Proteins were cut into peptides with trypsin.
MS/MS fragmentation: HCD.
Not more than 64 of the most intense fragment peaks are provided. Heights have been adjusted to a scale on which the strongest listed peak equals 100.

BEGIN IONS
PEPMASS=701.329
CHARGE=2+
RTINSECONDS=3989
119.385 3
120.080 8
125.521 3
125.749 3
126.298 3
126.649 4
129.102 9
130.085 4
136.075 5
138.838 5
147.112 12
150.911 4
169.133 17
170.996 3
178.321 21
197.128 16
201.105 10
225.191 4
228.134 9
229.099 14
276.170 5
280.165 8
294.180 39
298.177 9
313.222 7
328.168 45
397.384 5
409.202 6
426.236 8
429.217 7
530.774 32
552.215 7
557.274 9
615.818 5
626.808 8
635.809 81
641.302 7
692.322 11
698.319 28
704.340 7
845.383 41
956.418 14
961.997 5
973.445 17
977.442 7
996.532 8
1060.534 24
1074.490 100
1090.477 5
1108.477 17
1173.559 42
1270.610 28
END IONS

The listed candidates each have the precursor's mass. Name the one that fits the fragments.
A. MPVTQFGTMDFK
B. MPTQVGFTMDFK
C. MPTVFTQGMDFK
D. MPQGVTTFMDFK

A
The b and y ion matches total 15 for A, 11 for B, 10 for C and 8 for D.

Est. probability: 0.99
Fragment matches: 1074.49 y(9), 635.81 y(11)++, 328.17 b(3), 1173.56 y(10), 845.38 y(7), 294.18 y(2), 698.32 y(6), 1270.61 y(11), 1108.48 b(10), 169.13 internal PV-CO, 973.45 y(8), 197.13 internal PV, 956.42 y(8)-NH3, 229.10 b(2), 147.11 y(1), 692.32 prec-H2O++, 201.11 a(2), 129.10 y(1)-H2O, 298.18 internal PVT, 557.27 b(5), 426.24 internal PVTQ, 280.17 internal PVT-H2O, 626.81 y(11)-H2O++, 120.08 F immonium, 429.22 b(4), 704.34 b(6), 276.17 y(2)-H2O, 130.09 y(1)-NH3